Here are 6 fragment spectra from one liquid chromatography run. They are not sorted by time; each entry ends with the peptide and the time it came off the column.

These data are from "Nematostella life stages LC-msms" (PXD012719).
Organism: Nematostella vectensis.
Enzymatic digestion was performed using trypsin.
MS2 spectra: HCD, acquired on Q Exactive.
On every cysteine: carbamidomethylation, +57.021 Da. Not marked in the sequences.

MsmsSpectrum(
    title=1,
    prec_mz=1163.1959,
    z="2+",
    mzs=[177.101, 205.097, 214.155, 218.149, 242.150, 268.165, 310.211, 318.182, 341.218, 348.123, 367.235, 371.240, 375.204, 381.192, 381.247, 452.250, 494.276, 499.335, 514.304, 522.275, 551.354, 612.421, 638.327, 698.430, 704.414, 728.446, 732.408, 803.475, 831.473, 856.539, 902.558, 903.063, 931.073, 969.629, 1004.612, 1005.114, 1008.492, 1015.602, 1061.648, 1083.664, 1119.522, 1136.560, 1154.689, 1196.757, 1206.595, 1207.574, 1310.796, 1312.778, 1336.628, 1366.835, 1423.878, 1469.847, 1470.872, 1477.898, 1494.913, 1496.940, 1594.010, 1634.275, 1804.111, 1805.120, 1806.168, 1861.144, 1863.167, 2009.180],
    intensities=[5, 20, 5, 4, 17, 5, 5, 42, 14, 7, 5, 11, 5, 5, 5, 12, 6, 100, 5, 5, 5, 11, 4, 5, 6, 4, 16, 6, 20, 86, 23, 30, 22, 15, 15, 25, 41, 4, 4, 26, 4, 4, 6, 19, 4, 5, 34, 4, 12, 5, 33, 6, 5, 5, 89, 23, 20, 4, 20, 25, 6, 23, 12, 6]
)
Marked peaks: {"a2": 177.101, "b2": 205.097, "GPL internal": 268.165, "PLV internal": 310.211, "b3": 318.182, "LNL internal": 341.218, "GPLV internal": 367.235, "PLVA internal": 381.247, "a5": 494.276, "y4": 499.335, "b5": 522.275, "y5": 612.421, "a7": 704.414, "b7": 732.408, "b8": 831.473, "y7": 856.539, "y16(2+)": 902.558, "y16(2+) M+1": 903.063, "y17(2+)": 931.073, "y8": 969.629, "y18(2+)": 1004.612, "y18(2+) M+1": 1005.114, "b10": 1015.602, "y9": 1083.664, "precursor-NH3(2+)": 1154.689, "y10": 1196.757, "y11": 1310.796, "y12": 1423.878, "b14": 1469.847, "y13-NH3": 1477.898, "y13": 1494.913, "y16": 1804.111, "y16 M+1": 1805.120, "y17": 1861.144}
Interpretation: GFLFGPLVALNLNLPFIPVRK [99%]
tR = 155.6 min

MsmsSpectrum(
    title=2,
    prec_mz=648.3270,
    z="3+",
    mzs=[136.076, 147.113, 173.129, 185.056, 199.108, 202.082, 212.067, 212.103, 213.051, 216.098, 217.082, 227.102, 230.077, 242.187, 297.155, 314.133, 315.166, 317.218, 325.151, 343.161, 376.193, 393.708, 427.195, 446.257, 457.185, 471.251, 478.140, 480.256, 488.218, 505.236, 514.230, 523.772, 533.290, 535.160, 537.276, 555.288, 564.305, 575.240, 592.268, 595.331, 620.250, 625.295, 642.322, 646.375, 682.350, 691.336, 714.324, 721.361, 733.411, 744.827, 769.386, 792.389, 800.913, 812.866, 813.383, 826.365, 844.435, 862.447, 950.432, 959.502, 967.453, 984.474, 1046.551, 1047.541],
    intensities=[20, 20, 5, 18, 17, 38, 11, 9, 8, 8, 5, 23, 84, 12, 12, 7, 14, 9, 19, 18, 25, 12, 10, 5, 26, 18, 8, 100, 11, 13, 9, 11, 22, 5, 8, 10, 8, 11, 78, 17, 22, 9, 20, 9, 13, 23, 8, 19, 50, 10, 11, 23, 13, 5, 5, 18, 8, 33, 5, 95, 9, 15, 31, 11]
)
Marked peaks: {"y1": 147.113, "PE-CO internal": 199.108, "a2": 202.082, "b2-H2O": 212.067, "PN internal": 212.103, "b2-NH3": 213.051, "SQ internal": 216.098, "ES internal": 217.082, "PE internal": 227.102, "b2": 230.077, "IK internal": 242.187, "SPE internal": 314.133, "a3": 315.166, "y3": 317.218, "b3-H2O": 325.151, "b3": 343.161, "b7-H2O(2+)": 376.193, "PNSQ internal": 427.195, "y4": 446.257, "b4": 471.251, "y9(2+)": 480.256, "y10(2+)": 523.772, "y5": 533.290, "precursor-H2O(3+)": 642.322, "y6": 646.375, "b6": 682.350, "y7": 733.411, "b7": 769.386, "y15-NH3(2+)": 792.389, "y15(2+)": 800.913, "y8-H2O": 844.435, "y8": 862.447, "y9": 959.502, "b9-NH3": 967.453, "b9": 984.474}
Interpretation: DNIKPNSQSPESLSEAVK [99%]
tR = 59.3 min

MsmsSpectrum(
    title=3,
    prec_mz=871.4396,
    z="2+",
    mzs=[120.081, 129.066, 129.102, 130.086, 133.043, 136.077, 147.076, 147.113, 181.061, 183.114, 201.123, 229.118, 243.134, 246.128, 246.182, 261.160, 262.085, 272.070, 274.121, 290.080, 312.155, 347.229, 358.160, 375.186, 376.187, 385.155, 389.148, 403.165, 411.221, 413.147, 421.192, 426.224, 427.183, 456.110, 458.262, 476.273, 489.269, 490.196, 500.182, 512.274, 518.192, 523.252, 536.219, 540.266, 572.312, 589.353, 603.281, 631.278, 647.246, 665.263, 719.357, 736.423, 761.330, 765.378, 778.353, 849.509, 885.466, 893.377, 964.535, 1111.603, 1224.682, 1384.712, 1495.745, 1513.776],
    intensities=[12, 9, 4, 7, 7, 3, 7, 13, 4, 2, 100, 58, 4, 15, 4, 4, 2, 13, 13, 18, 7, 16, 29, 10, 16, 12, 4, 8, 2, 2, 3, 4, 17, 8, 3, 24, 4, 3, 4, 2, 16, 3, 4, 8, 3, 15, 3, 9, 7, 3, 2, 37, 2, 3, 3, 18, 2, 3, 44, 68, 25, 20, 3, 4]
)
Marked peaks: {"imm. F": 120.081, "y1-H2O": 129.102, "y1-NH3": 130.086, "imm. C(cam)": 133.043, "y1": 147.113, "a2": 201.123, "b2": 229.118, "LE internal": 243.134, "CL-CO internal": 246.128, "y2": 246.182, "LF internal": 261.160, "EC-CO internal": 262.085, "EC-H2O internal": 272.070, "CL internal": 274.121, "EC internal": 290.080, "y3": 347.229, "b3": 358.160, "LFD internal": 376.187, "LEC-H2O internal": 385.155, "LEC internal": 403.165, "CLF internal": 421.192, "y4-H2O": 458.262, "y4": 476.273, "LFDI internal": 489.269, "a4": 490.196, "b4-H2O": 500.182, "b4": 518.192, "FDIF internal": 523.252, "CLFD internal": 536.219, "y5": 589.353, "a5": 603.281, "b5": 631.278, "y6": 736.423, "b6": 778.353, "y7": 849.509, "b7": 893.377, "y8": 964.535, "y9": 1111.603, "y10": 1224.682, "y11": 1384.712, "y12-H2O": 1495.745, "y12": 1513.776}
Interpretation: DLECLFDIFLETVK [99%]
tR = 175.4 min

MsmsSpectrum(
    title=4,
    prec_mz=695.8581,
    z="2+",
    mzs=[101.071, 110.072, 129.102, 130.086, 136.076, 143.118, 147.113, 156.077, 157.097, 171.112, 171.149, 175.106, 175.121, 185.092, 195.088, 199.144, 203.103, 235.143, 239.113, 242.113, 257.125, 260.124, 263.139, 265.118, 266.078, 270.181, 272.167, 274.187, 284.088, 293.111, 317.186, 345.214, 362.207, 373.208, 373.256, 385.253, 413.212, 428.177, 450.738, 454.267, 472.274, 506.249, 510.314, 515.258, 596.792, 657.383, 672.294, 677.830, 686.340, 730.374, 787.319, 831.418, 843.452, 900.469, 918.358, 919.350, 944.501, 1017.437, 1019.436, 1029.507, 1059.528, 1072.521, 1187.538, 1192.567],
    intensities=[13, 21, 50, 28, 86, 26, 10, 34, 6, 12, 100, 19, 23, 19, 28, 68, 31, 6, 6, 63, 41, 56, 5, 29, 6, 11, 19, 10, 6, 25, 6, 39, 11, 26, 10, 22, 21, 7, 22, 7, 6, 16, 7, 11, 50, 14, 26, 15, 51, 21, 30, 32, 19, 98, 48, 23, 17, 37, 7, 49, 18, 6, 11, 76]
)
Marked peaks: {"imm. H": 110.072, "imm. Y": 136.076, "a2": 171.149, "y1": 175.121, "b2": 199.144, "VY-CO internal": 235.143, "VY internal": 263.139, "YE-CO internal": 265.118, "y2": 274.187, "YE internal": 293.111, "b3": 362.207, "y3": 373.256, "y8(2+)": 450.738, "y9-H2O(2+)": 506.249, "y4": 510.314, "y9(2+)": 515.258, "y10(2+)": 596.792, "y5": 657.383, "y7": 843.452, "y8": 900.469, "y9": 1029.507, "y10": 1192.567}
Interpretation: VVYEGGEFHVVR [99%]
tR = 63.2 min

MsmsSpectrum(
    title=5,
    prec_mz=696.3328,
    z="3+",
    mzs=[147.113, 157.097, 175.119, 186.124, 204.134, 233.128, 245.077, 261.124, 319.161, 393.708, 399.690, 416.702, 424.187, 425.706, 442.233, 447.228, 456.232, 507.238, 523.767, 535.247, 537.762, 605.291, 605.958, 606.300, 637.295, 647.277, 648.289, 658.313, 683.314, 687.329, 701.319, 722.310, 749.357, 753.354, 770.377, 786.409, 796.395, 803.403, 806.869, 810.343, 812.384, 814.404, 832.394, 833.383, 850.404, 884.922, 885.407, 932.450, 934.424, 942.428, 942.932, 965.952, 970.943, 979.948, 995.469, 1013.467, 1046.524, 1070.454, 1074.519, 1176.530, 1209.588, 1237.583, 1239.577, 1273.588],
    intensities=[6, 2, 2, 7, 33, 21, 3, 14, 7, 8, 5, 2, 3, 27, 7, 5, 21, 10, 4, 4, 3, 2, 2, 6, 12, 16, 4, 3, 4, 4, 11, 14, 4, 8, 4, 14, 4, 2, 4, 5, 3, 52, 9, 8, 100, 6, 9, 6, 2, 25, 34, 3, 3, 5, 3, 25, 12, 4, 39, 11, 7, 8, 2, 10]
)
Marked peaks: {"y1": 147.113, "b2": 157.097, "y2-H2O": 186.124, "y2": 204.134, "PY-CO internal": 233.128, "PY internal": 261.124, "y3": 319.161, "y7-H2O(2+)": 416.702, "PYY internal": 424.187, "y7(2+)": 425.706, "b9-H2O(2+)": 447.228, "b9(2+)": 456.232, "y8(2+)": 507.238, "b10(2+)": 537.762, "y15(3+)": 605.958, "y10(2+)": 637.295, "PYRDD internal": 647.277, "b7-H2O": 683.314, "b7": 701.319, "b13(2+)": 749.357, "y6": 753.354, "a8": 786.409, "b8-H2O": 796.395, "b8": 814.404, "y7-H2O": 832.394, "y7-NH3": 833.383, "y7": 850.404, "b15(2+)": 884.922, "b16(2+)": 942.428, "b16(2+) M+1": 942.932, "y16(2+)": 965.952, "b17(2+)": 970.943, "y8": 1013.467, "a10": 1046.524, "b10": 1074.519, "y9": 1176.530, "a11": 1209.588, "b11": 1237.583, "y10": 1273.588}
Interpretation: GVDDRGTLPYYPYRDDGK [99%]
tR = 67.5 min

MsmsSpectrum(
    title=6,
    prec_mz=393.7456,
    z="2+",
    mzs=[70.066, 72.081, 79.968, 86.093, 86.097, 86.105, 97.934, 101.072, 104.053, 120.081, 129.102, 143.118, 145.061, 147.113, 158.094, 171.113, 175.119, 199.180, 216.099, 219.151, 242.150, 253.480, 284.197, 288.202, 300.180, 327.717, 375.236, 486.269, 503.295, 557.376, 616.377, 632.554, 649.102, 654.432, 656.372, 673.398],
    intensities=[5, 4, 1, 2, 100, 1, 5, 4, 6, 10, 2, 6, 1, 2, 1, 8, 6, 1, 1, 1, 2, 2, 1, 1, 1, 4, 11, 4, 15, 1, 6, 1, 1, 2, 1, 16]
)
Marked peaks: {"imm. L/I": 86.097, "imm. Q": 101.072, "a2": 143.118, "y1-NH3": 158.094, "b2": 171.113, "y1": 175.119, "QS internal": 216.099, "LQ internal": 242.150, "b3": 284.197, "y2": 288.202, "y5-NH3(2+)": 300.180, "y3": 375.236, "y4-NH3": 486.269, "y4": 503.295, "y5": 616.377, "y6-NH3": 656.372, "y6": 673.398}
Interpretation: LGLQSIR [99%]
tR = 59.0 min